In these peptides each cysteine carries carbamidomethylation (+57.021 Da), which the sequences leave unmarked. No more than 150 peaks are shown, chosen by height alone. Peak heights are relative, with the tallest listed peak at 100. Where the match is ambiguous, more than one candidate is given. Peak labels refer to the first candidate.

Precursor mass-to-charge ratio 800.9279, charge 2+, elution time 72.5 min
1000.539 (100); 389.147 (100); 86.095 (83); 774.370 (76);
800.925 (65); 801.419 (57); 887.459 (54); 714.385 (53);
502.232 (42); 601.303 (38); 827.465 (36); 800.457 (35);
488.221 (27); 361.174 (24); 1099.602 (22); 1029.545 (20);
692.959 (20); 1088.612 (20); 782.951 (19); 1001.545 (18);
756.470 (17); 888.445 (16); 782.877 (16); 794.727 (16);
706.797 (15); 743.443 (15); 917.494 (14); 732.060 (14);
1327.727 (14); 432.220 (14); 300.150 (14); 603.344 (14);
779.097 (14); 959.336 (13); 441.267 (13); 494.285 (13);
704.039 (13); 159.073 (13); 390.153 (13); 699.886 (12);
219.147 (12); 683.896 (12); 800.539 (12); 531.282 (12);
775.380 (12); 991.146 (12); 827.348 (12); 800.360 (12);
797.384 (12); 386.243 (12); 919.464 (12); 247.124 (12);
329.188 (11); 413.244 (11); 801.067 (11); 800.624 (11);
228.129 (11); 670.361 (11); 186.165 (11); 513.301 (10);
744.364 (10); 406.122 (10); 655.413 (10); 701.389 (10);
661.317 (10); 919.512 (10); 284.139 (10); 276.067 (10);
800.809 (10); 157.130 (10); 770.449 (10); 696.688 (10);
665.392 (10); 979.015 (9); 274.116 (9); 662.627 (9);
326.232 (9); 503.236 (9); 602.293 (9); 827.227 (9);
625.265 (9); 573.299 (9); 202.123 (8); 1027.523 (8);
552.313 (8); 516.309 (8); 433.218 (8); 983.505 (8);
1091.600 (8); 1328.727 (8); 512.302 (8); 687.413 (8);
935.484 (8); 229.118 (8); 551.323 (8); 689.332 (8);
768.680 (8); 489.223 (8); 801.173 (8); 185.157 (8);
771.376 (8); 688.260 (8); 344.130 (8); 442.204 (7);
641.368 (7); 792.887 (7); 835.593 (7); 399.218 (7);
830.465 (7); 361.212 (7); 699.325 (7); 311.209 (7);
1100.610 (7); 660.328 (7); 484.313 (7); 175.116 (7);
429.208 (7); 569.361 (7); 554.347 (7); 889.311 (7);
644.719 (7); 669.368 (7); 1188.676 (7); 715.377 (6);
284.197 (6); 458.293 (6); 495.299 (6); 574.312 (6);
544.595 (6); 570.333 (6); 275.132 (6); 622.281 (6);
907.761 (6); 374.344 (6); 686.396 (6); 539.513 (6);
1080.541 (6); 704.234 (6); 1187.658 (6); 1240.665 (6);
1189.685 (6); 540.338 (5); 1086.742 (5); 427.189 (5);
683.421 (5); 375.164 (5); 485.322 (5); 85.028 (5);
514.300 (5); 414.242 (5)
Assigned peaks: 86.095 = imm(L/I), 175.116 = y1, 229.118 = internal DL, 274.116 = b2, 389.147 = b3, 390.153 = b3 13C, 432.220 = y4, 441.267 = internal DLVL, 502.232 = b4, 503.236 = b4 13C, 531.282 = y5, 601.303 = b5, 660.328 = y6, 714.385 = b6, 744.364 = y13(2+), 774.370 = y7, 775.380 = y7 13C, 827.465 = b7, 887.459 = y8, 983.505 = y9-17, 1000.539 = y9, 1001.545 = y9 13C, 1099.602 = y10, 1100.610 = y10 13C, 1240.665 = b11, 1327.727 = y12, 1328.727 = y12 13C
Peptide call: ICDLVLINEVAGER (fairly confident)
Formula: C68H117N19O23S
Protein match: Putative aldo-keto reductase 1 (L484_024588, W9RQW4)
Protein positions: 311-324

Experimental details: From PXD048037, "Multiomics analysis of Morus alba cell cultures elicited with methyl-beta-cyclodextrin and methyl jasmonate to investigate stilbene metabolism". The specimen is from Morus alba. Conditions of this sample: material: suspension culture cells; extract: total protein, phenol extraction, tryptic digest. The proteins were cleaved with trypsin. Mass spectrometer: 6550 iFunnel Q-TOF LC/MS. Fragmentation method: CID.